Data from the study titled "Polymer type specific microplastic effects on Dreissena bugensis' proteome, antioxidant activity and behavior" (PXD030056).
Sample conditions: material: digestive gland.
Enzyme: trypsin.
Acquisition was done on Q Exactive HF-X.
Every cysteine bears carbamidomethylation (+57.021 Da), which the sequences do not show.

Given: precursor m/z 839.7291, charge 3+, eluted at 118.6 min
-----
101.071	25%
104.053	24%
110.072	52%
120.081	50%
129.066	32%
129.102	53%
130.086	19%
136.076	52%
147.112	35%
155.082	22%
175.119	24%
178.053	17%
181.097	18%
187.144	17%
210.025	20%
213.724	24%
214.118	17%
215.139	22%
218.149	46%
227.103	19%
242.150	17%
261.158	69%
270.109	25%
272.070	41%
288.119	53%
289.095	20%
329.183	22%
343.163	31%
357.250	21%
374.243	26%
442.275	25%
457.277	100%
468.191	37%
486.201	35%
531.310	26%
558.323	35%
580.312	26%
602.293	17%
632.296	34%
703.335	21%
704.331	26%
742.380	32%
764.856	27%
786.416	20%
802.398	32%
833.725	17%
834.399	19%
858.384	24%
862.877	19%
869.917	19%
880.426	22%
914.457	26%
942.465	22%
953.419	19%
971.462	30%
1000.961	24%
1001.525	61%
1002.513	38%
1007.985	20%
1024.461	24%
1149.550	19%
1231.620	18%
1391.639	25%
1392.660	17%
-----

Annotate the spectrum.
- 147.112: y1
- 218.149: y2
- 531.310: y5
- 1001.525: y9
- 1231.620: y11
- 1391.639: y12
- 764.856: y13++
- 942.465: y16++
- 1007.985: y17++
- 289.095: b2
- 129.102: y1-H2O
- 130.086: y1-NH3
- 329.183: y3-H2O
- 272.070: b2-NH3
- 486.201: b4-NH3
- 858.384: b7-H2O
- 971.462: b8-H2O
- 862.877: b14-H2O++
- 101.071: a1
- 833.725: precursor-H2O+++
- 104.053: M immonium
- 110.072: H immonium

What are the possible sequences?
QCLTMLELHCTEPEMIALEAK (99%)

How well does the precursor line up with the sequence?
The m/z calculates to 839.7334, so the error is -5.1 ppm.

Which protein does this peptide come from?
EF-hand domain-containing protein (DPMN_181671, A0A9D4I4M4, Dreissena polymorpha), residues 667 to 687.